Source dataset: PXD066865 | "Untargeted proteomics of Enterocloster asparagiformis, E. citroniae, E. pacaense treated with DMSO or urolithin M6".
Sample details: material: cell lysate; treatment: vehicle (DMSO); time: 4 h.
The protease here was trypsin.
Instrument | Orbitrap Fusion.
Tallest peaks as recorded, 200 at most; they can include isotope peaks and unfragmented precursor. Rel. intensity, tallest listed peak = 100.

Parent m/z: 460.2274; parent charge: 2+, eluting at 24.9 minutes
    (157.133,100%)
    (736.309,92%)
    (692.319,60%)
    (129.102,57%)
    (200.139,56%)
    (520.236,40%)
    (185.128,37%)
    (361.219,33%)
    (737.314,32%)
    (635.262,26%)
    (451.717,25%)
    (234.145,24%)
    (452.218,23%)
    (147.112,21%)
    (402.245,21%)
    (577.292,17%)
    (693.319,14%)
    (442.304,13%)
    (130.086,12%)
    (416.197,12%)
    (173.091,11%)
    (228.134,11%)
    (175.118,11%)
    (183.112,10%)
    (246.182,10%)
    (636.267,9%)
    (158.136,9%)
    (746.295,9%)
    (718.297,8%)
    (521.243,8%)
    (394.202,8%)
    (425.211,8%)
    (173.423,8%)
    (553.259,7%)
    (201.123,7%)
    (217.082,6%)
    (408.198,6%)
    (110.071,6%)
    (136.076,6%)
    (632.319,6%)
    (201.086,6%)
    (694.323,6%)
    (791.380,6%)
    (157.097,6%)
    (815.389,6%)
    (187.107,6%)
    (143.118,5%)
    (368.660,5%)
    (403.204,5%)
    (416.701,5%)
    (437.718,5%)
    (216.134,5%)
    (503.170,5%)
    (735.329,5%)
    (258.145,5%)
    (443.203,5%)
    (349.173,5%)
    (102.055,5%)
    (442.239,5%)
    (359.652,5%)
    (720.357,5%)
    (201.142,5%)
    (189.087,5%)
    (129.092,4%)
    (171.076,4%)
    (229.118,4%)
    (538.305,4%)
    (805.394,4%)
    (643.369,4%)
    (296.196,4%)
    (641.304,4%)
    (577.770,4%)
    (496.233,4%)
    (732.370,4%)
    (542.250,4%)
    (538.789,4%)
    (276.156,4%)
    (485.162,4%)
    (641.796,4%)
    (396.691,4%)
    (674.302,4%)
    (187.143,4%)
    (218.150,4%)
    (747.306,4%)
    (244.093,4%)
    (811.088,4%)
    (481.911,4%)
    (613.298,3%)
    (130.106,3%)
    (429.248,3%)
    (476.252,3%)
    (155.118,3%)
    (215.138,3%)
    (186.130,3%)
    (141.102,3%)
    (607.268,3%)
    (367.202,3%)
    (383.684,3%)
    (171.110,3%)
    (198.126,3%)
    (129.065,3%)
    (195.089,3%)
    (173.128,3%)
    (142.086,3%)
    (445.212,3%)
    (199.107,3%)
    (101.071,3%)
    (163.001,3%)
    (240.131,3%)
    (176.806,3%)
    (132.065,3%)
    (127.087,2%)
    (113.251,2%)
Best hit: NLDTDK(cm)R (likely)
Ions assigned: y1 (175.12); a2 (200.14); a2+i (201.14); b2 (228.13); y2 (361.22); y6-H2O^2 (394.20); y6^2 (403.20); precursor-NH3^2 (451.72); precursor-NH3^2+i (452.22); y4 (577.29); y5 (692.32); y5+i (693.32); y5+2i (694.32)